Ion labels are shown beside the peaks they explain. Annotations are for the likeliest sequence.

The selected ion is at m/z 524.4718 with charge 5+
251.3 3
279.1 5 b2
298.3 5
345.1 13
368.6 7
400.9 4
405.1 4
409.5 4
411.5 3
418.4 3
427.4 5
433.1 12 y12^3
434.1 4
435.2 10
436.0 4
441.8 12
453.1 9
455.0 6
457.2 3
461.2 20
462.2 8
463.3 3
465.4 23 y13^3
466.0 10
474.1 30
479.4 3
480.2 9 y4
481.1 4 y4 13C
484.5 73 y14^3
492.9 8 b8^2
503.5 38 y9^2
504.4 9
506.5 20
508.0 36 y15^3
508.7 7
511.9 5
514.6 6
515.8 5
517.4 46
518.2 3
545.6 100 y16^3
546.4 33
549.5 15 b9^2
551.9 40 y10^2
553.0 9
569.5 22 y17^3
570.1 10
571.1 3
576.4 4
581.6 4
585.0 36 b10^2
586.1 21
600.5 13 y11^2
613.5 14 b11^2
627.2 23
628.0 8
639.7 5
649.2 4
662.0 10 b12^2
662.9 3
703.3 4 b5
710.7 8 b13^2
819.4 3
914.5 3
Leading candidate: DYYNFPLALAGPPPPPPPPHPHAR [99%]
Calculated monoisotopic mass: 2617.3230 Da | Precursor mass error: -0.2 ppm | Share of listed intensity explained: 53% | From protein: Androgen receptor (AR, P10275) | Position in protein: 363-386 | Protein's organism: Homo sapiens | Observed mass: 2617.323 Da | Order not shown by the fragments: D1-Y2, Y3-F5, P6-L7, P16-H20, P21-R24

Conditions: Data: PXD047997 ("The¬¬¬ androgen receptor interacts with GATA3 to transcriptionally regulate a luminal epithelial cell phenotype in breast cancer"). Sampled organism(s): Homo sapiens. The sample: material: breast cancer cell line chromatin; extract: chromatin immunoprecipitation (RIME). Proteolysis was carried out with trypsin. Note that the data were acquired on LTQ Orbitrap Velos with CID fragmentation. Fragment masses are of low resolution, good to about 0.5 m/z.